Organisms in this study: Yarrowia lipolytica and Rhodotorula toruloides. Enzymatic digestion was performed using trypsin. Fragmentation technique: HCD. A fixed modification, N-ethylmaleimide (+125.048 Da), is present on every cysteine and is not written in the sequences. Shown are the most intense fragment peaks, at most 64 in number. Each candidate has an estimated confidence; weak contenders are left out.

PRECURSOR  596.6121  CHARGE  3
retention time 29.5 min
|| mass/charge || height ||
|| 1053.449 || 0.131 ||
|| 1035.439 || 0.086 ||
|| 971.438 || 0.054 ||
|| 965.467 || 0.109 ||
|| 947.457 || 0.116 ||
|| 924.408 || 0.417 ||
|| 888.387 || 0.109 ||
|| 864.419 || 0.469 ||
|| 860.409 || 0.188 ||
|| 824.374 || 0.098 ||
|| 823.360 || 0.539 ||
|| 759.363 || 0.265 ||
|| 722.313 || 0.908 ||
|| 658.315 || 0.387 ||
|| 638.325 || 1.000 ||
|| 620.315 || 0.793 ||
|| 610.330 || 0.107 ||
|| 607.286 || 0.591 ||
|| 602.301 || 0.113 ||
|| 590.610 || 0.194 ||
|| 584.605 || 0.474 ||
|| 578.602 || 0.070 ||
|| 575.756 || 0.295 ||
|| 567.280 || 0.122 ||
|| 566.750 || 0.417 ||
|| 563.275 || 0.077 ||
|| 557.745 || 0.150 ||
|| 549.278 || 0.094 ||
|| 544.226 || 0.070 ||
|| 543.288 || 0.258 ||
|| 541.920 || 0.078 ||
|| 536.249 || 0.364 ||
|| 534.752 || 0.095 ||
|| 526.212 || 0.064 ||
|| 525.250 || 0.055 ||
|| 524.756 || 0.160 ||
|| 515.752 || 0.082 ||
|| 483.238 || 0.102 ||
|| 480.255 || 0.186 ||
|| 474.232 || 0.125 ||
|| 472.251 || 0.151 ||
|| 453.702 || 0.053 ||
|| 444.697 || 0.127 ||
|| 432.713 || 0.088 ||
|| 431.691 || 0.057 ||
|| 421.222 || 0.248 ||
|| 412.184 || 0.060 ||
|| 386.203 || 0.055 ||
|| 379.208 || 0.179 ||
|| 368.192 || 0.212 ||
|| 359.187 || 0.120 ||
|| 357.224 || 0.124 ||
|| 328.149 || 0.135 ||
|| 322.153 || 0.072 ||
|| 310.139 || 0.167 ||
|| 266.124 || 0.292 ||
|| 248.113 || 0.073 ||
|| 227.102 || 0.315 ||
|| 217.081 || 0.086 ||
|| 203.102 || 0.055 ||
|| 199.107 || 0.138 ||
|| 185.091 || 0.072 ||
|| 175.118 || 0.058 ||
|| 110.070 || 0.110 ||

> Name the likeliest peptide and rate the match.
GAHLTSAPETTDADVM[Oxidation]R - 0.99

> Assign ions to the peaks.
imm. H = 110.070, y1 = 175.118, int TT-H2O = 185.091, int PE-CO = 199.107, int TT = 203.102, int TD = 217.081, int PE = 227.102, b3-H2O = 248.113, b3 = 266.124, int PET-H2O = 310.139, y2 = 322.153, int PET = 328.149, y3-CH4SO = 357.224, b8-H2O(2+) = 359.187, b8(2+) = 368.192, b4 = 379.208, y7(2+) = 412.184, y3 = 421.222, b9(2+) = 432.713, y8-H2O(2+) = 453.702, y4-CH4SO = 472.251, b10-H2O(2+) = 474.232, b5 = 480.255, b10(2+) = 483.238, b11-H2O(2+) = 524.756, y4 = 536.249, y5-CH4SO = 543.288, int PETTD = 544.226, b6-H2O = 549.278, y10-H2O(2+) = 566.750, y10(2+) = 575.756, p-H2O(3+) = 590.610, y5 = 607.286, a7 = 610.330, b7-H2O = 620.315, b7 = 638.325, y6-CH4SO = 658.315, y6 = 722.313, y7-CH4SO = 759.363, y7 = 823.360, y8-CH4SO = 860.409, b9 = 864.419, y8 = 924.408, b10-H2O = 947.457, b10 = 965.467, y9-H2O = 1035.439, y9 = 1053.449

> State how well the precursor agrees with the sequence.
That is an error of -0.6 ppm, since the calculated m/z is 596.6125.